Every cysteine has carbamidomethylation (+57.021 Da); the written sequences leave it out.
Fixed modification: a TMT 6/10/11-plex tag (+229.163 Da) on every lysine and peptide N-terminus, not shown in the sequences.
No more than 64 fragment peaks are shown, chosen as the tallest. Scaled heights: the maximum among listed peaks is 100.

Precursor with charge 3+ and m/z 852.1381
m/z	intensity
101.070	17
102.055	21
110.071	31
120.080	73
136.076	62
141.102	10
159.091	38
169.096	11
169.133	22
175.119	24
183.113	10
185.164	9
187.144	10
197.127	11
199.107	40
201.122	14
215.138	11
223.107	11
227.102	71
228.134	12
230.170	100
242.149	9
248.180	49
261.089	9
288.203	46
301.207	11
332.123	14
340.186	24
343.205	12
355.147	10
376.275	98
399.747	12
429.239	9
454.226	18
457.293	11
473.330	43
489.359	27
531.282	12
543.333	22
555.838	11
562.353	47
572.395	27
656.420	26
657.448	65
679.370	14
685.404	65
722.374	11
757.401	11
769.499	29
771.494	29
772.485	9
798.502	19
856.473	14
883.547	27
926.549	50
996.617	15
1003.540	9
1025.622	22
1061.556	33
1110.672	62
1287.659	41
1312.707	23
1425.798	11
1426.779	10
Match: INIDLQVLEPEPELVYGDLR
Estimated confidence: 0.99
Elemental formula: C113[13C]4H189N26[15N]O36
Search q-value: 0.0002
Protein match: Polymeric immunoglobulin receptor (PIGR, P81265)
Residues: 231-250
Neutral mass: 2553.392 Da
Assignments:
Q immonium 101.070
E immonium 102.055
Y immonium 136.076
y1+ 175.119
intact tag 230.170
y2+ 288.203
int. LEP 340.186
b2+ 457.293
y9++ 531.282
b4+ 685.404
y6+ 722.374
b5+ 798.502
b6+ 926.549
b7+ 1025.622
y9+ 1061.556
y11+ 1287.659

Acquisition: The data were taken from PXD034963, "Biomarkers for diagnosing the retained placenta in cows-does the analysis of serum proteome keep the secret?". Origin (species): Bos taurus. Conditions of this sample: material: serum; time: 12-24 h after calving; mixed groups: retained placenta and physiologic puerperium samples plus pooled internal standard. Cleaved with trypsin. Instrument for these spectra: Q Exactive.